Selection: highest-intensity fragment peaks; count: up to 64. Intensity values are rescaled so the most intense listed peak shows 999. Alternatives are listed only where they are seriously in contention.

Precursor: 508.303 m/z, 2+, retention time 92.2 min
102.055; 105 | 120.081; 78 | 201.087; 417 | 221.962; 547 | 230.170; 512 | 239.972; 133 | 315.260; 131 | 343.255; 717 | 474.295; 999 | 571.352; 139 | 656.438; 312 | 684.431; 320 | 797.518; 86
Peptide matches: {"[TMT6plex]-LMPILEA": "99%"}
Modified residues: a TMT 6/10/11-plex tag on the N-terminus | Elemental formula: C44[13C]4H83N8[15N]O12S | Intensity explained: 83% | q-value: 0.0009 | Termini: one end was not made by the enzyme | Residues whose order the peaks leave open: E6-A7
Peak assignments: b1 at 343.255, b2 at 474.295, b3 at 571.352, b4 at 684.431, b5 at 797.518, y2-H2O at 201.087, a1 at 315.260, a4 at 656.438, imm E at 102.055, tag ion at 230.170

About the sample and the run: This one is from Danio rerio. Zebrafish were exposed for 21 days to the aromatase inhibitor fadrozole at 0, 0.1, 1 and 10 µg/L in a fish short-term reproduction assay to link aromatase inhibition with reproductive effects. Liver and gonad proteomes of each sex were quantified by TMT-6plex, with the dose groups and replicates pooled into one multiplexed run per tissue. Conditions of this sample: material: liver; time: 21 days exposure. Protease: trypsin. Acquisition was done on Q Exactive.